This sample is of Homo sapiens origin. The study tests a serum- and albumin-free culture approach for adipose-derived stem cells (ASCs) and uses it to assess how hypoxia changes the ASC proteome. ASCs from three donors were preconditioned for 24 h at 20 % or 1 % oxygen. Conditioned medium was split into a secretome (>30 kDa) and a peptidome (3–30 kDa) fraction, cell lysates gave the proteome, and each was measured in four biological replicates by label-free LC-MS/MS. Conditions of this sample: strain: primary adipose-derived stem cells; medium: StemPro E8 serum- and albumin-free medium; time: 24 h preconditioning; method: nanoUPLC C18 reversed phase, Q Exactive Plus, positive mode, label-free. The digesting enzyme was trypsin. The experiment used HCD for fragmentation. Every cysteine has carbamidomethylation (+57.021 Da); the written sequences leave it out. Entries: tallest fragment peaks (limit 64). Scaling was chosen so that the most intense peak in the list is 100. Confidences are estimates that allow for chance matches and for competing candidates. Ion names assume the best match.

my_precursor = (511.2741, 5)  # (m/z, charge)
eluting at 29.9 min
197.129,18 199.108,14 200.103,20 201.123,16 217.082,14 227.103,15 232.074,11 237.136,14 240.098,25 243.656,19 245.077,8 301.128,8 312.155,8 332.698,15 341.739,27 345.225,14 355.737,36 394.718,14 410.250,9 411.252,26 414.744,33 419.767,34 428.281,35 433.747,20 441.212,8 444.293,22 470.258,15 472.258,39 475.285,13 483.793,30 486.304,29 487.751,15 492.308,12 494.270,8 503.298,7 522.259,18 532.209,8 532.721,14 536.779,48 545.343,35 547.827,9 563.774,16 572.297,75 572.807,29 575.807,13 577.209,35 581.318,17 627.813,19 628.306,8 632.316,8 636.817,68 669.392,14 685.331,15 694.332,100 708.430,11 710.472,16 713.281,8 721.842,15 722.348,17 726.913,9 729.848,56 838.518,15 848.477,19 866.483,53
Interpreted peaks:
- y12^2, 694.332
- y10^2, 572.297
- y11^2, 636.817
- y13^2, 729.848
- y9^2, 536.779
- y8^2, 472.258
- b6^2, 355.737
- b7^2, 419.767
- y7^2, 414.744
- b8^2, 483.793
- b7-NH3^2, 411.252
- int. QA, 200.103
- y11-H2O^2, 627.813
- b6, 710.472
- y12-H2O^2, 685.331
- b7, 838.518
- int. DE-CO, 217.082
- b8-NH3^2, 475.285
- b9^2, 547.827
- y11-NH3^2, 628.306
- int. DE, 245.077
- b13^3, 494.270
Interpretation: RKIQALQQQADEAEDRAQGLQR
Probability correct: 90%
PTMs: none
Intensity explained: 49%
Protein: Tropomyosin alpha-4 chain (TPM4, P67936)
Organism: Homo sapiens
Stretches of unproven order: R1-L6, R16-R22